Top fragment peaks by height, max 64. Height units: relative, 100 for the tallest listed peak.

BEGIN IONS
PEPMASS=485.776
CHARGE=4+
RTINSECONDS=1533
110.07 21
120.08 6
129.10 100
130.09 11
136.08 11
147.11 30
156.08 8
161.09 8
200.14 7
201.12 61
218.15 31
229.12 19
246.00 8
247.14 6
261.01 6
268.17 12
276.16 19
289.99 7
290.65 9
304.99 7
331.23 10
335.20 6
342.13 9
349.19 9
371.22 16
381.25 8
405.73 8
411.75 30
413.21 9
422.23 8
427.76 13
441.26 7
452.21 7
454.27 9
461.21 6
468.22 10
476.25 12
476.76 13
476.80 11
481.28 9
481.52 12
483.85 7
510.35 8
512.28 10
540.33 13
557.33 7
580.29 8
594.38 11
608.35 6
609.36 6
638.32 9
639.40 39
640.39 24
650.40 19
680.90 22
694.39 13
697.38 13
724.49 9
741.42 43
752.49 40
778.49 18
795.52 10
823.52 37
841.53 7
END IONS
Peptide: QRHASPEDIKKAYRKL
Match confidence: fairly confident
PTMs: none | Matched intensity: 18% | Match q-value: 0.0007 | Source protein: DnaJ homolog subfamily B member 6 (DNAJB6, O75190) | Stretches of unproven order: Q1-H3, P6-D8, I9-K10, A12-L16
What each peak is:
- y11++, 680.90
- H immonium, 110.07
- y5, 650.40
- y6, 778.49
- precursor-NH3++++, 481.52
- Y immonium, 136.08
- precursor-H2O++++, 481.28
- y11+++, 454.27
- b5++, 290.65
- y8++, 510.35
- b3, 422.23
- b5, 580.29
- y3-NH3++, 200.14
- b8-H2O++, 452.21
- b4++, 247.14
Looks chimeric with: QRGVVVLAK (2+), giving y1 147.11, y2 218.15, y3 331.23, b4 441.26, b5 540.33, b6 639.40, b8 823.52

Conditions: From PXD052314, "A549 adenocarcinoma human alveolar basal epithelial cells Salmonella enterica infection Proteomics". Species in the dataset: Escherichia coli and Homo sapiens. No protease step here; the peptides were measured undigested. The mass spectrometer used was Orbitrap Exploris 480, with HCD as the fragmentation method.